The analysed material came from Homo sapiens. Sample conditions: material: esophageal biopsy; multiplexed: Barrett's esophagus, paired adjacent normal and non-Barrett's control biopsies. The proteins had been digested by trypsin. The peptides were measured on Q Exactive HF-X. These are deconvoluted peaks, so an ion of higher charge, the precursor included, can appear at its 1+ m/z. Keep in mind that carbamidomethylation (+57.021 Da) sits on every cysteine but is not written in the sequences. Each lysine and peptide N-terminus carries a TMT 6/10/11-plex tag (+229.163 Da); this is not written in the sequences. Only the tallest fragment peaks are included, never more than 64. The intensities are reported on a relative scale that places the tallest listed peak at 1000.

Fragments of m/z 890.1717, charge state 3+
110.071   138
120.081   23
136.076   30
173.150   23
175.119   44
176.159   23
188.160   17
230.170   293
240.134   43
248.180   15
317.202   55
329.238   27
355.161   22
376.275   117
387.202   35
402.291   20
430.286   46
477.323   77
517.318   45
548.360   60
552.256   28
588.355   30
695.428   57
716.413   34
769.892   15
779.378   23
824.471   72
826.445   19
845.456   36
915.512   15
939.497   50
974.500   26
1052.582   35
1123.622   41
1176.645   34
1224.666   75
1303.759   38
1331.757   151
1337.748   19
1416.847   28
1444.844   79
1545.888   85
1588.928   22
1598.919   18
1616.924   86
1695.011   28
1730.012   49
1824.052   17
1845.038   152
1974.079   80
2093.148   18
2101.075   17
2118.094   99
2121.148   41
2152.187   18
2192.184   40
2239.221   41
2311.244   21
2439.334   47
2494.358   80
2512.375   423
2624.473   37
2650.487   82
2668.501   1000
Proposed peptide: SLSAQEEKITALDEFATK - almost certain, 99%
Mass error: -0.3 ppm | Explained intensity: 70% | Bond coverage: 17 of 17 | From protein: Spectrin alpha chain, non-erythrocytic 1 (SPTAN1, Q13813) | Location: 515-532 | Protein's organism: Homo sapiens | Order not fixed by the main ion series: none
Peaks accounted for: 120.081 = imm. F; 230.170 = intact tag; 317.202 = b1; 376.275 = y1; 402.291 = a2; 430.286 = b2; 477.323 = y2; 517.318 = b3; 548.360 = y3; 588.355 = b4; 695.428 = y4; 716.413 = b5; 824.471 = y5; 845.456 = b6; 939.497 = y6; 974.500 = b7; 1052.582 = y7; 1123.622 = y8; 1224.666 = y9; 1303.759 = a8; 1331.757 = b8; 1337.748 = y10; 1416.847 = a9; 1444.844 = b9; 1545.888 = b10; 1588.928 = a11; 1598.919 = b11-H2O; 1616.924 = b11; 1695.011 = y11; 1730.012 = b12; 1824.052 = y12; 1845.038 = b13; 1974.079 = b14; 2093.148 = a15; 2121.148 = b15; 2152.187 = y15; 2192.184 = b16; 2239.221 = y16; 2668.501 = precursor